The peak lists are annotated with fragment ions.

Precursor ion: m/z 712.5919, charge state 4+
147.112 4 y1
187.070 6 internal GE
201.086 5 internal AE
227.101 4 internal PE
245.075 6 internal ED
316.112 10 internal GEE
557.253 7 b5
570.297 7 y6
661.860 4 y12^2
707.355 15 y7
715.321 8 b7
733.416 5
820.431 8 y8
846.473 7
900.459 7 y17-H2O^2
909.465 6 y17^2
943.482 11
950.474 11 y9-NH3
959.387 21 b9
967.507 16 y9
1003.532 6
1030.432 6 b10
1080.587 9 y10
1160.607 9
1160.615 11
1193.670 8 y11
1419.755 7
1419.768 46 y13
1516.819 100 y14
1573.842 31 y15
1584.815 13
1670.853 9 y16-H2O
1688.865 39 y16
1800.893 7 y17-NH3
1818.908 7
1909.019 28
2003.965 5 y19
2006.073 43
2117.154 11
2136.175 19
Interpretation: IGEEQSAEDAEDGPPELLFIHGGHTAK
ID confidence: 99%
Modified residues: none; Chemical formula: C123H187N33O45; Calculated monoisotopic mass: 2846.3359 Da; Error: +0.9 ppm; Cleavages seen: 17 of 26; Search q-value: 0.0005; From protein: Histone-binding protein RBBP7 (RBBP7, Q16576); Protein's organism: Homo sapiens; Precursor neutral mass: 2846.338 Da

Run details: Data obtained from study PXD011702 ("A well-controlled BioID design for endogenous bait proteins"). The sample was sourced from Homo sapiens. HCT116 cells, doxorubicin 1 µM and biotin 50 µM for 24 h, RIPA lysis, streptavidin bead enrichment of biotinylated proteins, on-bead trypsin digestion, label-free LC-MS/MS on Q Exactive (HCD). Enzymatic digestion was performed using trypsin. The measurements were made on Q Exactive. These are deconvoluted peaks, so an ion of higher charge, the precursor included, can appear at its 1+ m/z.